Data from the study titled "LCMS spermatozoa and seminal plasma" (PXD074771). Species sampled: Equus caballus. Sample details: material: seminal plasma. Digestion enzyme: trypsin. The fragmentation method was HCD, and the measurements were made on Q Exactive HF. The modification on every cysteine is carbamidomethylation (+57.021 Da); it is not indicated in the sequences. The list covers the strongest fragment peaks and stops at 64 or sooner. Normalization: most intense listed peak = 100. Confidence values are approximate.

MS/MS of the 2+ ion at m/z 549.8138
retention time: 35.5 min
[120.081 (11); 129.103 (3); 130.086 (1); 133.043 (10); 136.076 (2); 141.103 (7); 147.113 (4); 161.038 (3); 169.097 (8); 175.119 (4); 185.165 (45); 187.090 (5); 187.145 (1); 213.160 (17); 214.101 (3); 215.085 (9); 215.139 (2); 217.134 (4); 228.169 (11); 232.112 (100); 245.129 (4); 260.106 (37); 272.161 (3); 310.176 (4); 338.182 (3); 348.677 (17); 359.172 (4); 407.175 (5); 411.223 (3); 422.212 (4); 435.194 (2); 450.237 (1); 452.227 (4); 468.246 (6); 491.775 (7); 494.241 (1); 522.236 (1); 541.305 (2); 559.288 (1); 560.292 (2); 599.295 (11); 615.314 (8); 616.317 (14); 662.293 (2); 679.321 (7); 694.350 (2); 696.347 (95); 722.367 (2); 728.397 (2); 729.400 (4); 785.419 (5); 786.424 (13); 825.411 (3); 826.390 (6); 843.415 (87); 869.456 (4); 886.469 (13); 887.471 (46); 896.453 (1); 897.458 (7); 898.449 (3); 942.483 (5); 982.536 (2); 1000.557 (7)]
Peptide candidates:
1) VLTGIFGTYK (very strong, 99%)
Modifications: none; Molecular formula: C53H83N11O14; Monoisotopic mass: 1097.6121 Da; Precursor mass error: +0.9 ppm; Matched intensity: 18%; Cleavages seen: 8 of 9; Protein match: Jacalin-type lectin domain-containing protein (A0A3Q2GSZ5); Residues: 267-276; Observed mass: 1097.613 Da; Residues the ladder does not order: V1-L2
Identified fragments:
- 120.081: imm F
- 129.103: y1-H2O
- 130.086: y1-NH3
- 136.076: imm Y
- 147.113: y1
- 185.165: a2
- 213.160: b2
- 310.176: y2
- 411.223: y3
- 450.237: y4-H2O
- 468.246: y4
- 541.305: precursor-NH3²⁺
- 615.314: y5
- 728.397: y6
- 785.419: y7
- 886.469: y8